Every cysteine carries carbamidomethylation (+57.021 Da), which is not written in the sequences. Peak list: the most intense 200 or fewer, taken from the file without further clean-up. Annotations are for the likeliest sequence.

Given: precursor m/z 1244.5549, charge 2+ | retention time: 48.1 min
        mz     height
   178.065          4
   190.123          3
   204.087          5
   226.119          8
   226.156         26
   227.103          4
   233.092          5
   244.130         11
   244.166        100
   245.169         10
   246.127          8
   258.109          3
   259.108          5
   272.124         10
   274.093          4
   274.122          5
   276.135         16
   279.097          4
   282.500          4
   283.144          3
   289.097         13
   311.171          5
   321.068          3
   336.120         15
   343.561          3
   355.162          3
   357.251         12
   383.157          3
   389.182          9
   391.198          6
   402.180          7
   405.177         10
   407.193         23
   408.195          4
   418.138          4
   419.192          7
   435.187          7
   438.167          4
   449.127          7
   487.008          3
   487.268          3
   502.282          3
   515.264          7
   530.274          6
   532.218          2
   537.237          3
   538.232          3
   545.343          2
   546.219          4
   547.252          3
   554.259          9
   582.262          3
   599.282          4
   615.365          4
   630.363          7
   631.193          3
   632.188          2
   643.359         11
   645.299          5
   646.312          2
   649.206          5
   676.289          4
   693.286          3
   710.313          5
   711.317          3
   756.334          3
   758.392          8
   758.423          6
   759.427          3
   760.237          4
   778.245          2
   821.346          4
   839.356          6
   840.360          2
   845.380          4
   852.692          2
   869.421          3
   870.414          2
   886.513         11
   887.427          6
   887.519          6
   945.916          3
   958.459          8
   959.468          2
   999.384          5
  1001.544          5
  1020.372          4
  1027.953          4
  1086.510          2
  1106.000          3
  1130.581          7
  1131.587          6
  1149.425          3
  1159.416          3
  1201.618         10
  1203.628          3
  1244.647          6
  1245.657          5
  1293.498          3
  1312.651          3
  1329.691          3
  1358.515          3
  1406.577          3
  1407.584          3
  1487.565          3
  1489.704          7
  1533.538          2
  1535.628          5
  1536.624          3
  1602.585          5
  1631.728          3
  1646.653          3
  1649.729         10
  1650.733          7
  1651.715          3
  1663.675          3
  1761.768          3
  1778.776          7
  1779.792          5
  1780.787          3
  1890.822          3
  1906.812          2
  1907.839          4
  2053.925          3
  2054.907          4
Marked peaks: y2 (244.166); y3 (357.251); y5 (630.363); y7 (758.423); y8 (886.513); y9 (1001.544); y10 (1130.581); y11 (1201.618); y12 (1329.691); y13 (1489.704); y14 (1649.729); y15 (1778.776); y16 (1906.812); y17 (2053.925); b2 (279.097); b3 (336.120); b4 (435.187); b5 (582.262); b6 (710.313); b7 (839.356); b8 (999.384); b9 (1159.416); b11 (1358.515); b12 (1487.565); b13 (1602.585); y2-H2O (226.156); y12-NH3 (1312.651); y14-H2O (1631.728); y15-NH3 (1761.768); b6-NH3 (693.286); b7-H2O (821.346); a4 (407.193); a5 (554.259); DK internal (244.130); CL-CO internal (246.127); QE internal (258.109); N[Deamidated]GV internal (272.124); CL internal (274.122); FQ internal (276.135); CQ internal (289.097); CC internal (321.068); GACL internal (402.180); FQE internal (405.177); QEC internal (418.138); N[Deamidated]GVF internal (419.192); CCQ internal (449.127); y2 isotope (245.169); a4 isotope (408.195); b6 isotope (711.317); y7 isotope (759.427); b7 isotope (840.360); y8 isotope (887.519); y10 isotope (1131.587); y14 isotope (1650.733); y15 isotope (1779.792); y15 2nd isotope (1780.787)
Likeliest peptide: YN[Deamidated]GVFQECCQAEDKGACLLPK (95%)
Modifications: deamidation on N2 | Elemental formula: C105H162N28O36S3 | Intensity explained: 63% | Backbone bonds with an ion: 16 of 20 | Organism: Bos taurus | Measured neutral mass: 2487.095 Da | Stretches of unproven order: Y1-N2, G15-A16, C17-L18, P20-K21

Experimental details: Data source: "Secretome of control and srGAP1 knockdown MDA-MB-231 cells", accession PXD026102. The biological source of the sample is Homo sapiens. The sample: strain: MDA-MB-231; material: conditioned medium (secretome); health: breast cancer; time: 48 h conditioning. Proteolytic enzyme: trypsin. Measurements were performed with Q Exactive HF as the instrument.